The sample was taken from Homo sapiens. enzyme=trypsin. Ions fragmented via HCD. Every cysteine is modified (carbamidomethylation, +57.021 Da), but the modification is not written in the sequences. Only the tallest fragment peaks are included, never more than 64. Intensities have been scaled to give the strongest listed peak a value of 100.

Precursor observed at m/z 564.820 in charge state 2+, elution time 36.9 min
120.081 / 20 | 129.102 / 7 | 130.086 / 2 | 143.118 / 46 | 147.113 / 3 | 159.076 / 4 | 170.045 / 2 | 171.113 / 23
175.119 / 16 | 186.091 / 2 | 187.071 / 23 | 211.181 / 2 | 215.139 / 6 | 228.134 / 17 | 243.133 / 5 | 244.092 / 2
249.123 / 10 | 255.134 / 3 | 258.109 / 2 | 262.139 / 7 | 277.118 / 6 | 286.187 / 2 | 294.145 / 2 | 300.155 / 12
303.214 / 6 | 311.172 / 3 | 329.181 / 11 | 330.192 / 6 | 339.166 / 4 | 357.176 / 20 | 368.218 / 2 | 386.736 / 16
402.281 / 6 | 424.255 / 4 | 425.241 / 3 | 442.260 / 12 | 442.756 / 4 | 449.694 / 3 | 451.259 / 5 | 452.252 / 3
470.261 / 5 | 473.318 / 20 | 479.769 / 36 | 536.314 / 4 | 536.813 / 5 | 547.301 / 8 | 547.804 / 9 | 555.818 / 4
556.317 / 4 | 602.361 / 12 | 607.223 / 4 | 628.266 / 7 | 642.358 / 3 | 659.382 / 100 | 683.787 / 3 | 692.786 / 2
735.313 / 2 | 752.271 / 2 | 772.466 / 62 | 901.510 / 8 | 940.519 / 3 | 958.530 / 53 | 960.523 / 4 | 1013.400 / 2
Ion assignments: 659.382 is y6, 772.466 is y7, 958.530 is y9, 143.118 is a2, 479.769 is y9²⁺, 187.071 is internal GQ(+0.98), 171.113 is b2, 357.176 is b4, 473.318 is y4, 228.134 is b3, 175.119 is y1, 386.736 is y7²⁺, 300.155 is internal LGQ(+0.98), 602.361 is y5, 329.181 is a4, 901.510 is y8, 330.192 is y6²⁺, 303.214 is y2, 402.281 is y3, 215.139 is internal Q(+0.98)L-CO, 536.813 is y10²⁺+i, 243.133 is internal Q(+0.98)L, 451.259 is y8²⁺, 470.261 is b5, 556.317 is prec-H2O²⁺+i, 339.166 is b4-H2O, 536.314 is y10²⁺, 555.818 is prec-H2O²⁺, 159.076 is internal GQ(+0.98)-CO, 940.519 is y9-H2O, 642.358 is y6-NH3, 452.252 is b5-H2O, 286.187 is y2-NH3, 258.109 is internal GEA
Sequence: GLGQ(+0.98)LGEAVKR
Probability: 0.99
Modified residues: deamidation on Q4 | Theoretical neutral mass: 1127.6299 Da | Cleavages seen: 10 of 10 | Protein match: Soluble scavenger receptor cysteine-rich domain-containing protein SSC5D (SSC5D, A1L4H1) | Protein positions: 1534-1544 | Residues the ladder does not order: none